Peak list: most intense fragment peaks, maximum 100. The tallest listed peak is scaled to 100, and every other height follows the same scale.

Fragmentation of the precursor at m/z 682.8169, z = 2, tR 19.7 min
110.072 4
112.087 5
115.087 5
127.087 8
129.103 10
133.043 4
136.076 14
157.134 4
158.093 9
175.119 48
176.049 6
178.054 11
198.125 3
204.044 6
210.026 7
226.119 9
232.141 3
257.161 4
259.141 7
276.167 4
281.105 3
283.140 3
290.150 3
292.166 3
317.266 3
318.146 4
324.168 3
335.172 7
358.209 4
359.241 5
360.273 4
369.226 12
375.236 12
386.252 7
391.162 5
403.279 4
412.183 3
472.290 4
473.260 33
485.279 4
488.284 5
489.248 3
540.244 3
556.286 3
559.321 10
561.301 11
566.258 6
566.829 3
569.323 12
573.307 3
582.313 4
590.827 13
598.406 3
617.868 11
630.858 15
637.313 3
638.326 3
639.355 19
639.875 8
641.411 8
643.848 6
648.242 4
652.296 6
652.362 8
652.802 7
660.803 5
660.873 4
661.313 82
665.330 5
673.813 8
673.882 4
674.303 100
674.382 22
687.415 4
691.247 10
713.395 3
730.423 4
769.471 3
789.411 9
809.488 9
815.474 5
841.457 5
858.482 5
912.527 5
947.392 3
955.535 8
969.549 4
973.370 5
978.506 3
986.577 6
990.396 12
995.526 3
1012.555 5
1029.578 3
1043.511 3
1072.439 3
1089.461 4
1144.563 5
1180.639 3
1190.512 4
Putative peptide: [Carbamyl]-C[Carbamidomethyl]TDRDIGEVTR
Confidence: 0.90
Modified residues: carbamylation on the N-terminus and carbamidomethylation on C1; Formula: C52H89N19O22S; Calculated monoisotopic mass: 1363.6150 Da; Precursor mass error: +3.1 ppm; Share of listed intensity explained: 40%; Cleavages seen: 8 of 10; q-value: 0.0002; Protein's organism: Candidatus Nitrospira
Ion assignments:
112.09	immonium R-NH3
133.04	immonium C(cam)
158.09	y1-NH3
175.12	y1
176.05	a1
204.04	b1
259.14	y2-NH3
276.17	y2
358.21	y3-NH3
375.24	y3
473.26	y8^2
561.30	y5
673.81	precursor-H2O^2
674.30	precursor-NH3^2
674.38	y6
691.25	b5
789.41	y7
973.37	b8-NH3
990.40	b8
1043.51	y9-NH3
1072.44	b9-NH3
1089.46	b9
1144.56	y10-NH3
1190.51	b10

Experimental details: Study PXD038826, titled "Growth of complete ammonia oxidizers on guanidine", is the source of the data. The sample analysed here came from Candidatus Nitrospira inopinata. Digestion enzyme: trypsin. The peptide ions were fragmented by HCD; the mass spectrometer was Q Exactive HF.